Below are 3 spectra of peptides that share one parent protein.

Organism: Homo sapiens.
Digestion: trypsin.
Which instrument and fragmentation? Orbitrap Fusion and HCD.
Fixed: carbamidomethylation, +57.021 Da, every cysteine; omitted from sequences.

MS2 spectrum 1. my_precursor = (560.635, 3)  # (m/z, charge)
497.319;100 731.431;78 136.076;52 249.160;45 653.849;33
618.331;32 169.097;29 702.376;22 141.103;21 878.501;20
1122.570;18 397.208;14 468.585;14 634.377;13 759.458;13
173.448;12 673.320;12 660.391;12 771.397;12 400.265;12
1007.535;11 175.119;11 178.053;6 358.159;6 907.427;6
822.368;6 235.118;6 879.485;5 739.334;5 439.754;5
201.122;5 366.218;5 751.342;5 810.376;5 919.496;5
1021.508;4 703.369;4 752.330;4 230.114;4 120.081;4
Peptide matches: {"YLPALDEFPHPPKR": 0.99}
Labelled peaks: 120.081 -> Imm-F, 136.076 -> Imm-Y, 141.103 -> PA-CO internal, 169.097 -> PA internal, 175.119 -> y1, 235.118 -> PH internal, 249.160 -> y4^2, 358.159 -> LDE internal, 366.218 -> y6^2, 397.208 -> PALD internal, 400.265 -> y3, 439.754 -> y7^2, 468.585 -> y12^3, 497.319 -> y4, 618.331 -> y10^2, 634.377 -> y5, 653.849 -> y11^2, 673.320 -> PALDEF internal, 702.376 -> y12^2, 731.431 -> y6, 878.501 -> y7, 1007.535 -> y8, 1122.570 -> y9

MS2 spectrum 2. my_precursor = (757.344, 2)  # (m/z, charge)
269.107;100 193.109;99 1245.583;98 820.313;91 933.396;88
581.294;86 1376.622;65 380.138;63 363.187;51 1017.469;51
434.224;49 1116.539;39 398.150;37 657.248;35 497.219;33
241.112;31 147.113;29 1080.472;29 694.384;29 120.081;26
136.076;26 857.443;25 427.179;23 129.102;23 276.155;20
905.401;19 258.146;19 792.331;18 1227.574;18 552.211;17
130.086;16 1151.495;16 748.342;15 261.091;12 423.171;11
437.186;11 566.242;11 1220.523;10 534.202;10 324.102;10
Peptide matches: {"HMEVCYIFASEK": 0.99}
Labelled peaks: 120.081 -> Imm-F, 129.102 -> y1-H2O, 130.086 -> y1-NH3, 136.076 -> Imm-Y, 147.113 -> y1, 241.112 -> a2, 258.146 -> y2-H2O, 261.091 -> ME internal, 269.107 -> b2, 276.155 -> y2, 324.102 -> CY internal, 363.187 -> y3, 380.138 -> b3-H2O, 398.150 -> b3, 423.171 -> VCY internal, 434.224 -> y4, 437.186 -> CYI internal, 497.219 -> b4, 552.211 -> EVCY internal, 581.294 -> y5, 657.248 -> b5, 694.384 -> y6, 748.342 -> precursor-H2O^2, 820.313 -> b6, 857.443 -> y7, 905.401 -> a7, 933.396 -> b7, 1017.469 -> y8, 1080.472 -> b8, 1116.539 -> y9, 1151.495 -> b9, 1220.523 -> b10-H2O, 1227.574 -> y10-H2O, 1245.583 -> y10, 1376.622 -> y11

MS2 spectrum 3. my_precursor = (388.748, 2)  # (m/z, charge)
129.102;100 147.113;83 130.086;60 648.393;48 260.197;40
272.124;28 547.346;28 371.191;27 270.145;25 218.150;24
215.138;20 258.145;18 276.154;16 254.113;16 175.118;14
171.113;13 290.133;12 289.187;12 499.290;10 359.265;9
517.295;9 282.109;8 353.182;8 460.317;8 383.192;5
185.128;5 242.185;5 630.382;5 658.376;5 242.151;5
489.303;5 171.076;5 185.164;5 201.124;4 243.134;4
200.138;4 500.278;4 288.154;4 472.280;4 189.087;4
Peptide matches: {"KTSTVLK": 0.99}
Labelled peaks: 129.102 -> y1-H2O, 130.086 -> y1-NH3, 147.113 -> y1, 171.076 -> TS-H2O internal, 189.087 -> TS internal, 201.124 -> TV internal, 242.185 -> y2-H2O, 260.197 -> y2, 270.145 -> STV-H2O internal, 272.124 -> TST-H2O internal, 288.154 -> STV internal, 289.187 -> a3, 290.133 -> TST internal, 359.265 -> y3, 460.317 -> y4, 489.303 -> a5, 499.290 -> b5-H2O, 517.295 -> b5, 547.346 -> y5, 630.382 -> b6, 648.393 -> y6

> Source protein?
Gem-associated protein 4 (GEMIN4, P57678).

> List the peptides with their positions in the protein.
YLPALDEFPHPPKR (189-202), KTSTVLK (389-395), HMEVCYIFASEK (418-429).

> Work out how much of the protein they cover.
They account for 33 of the protein's 1058 residues (3%).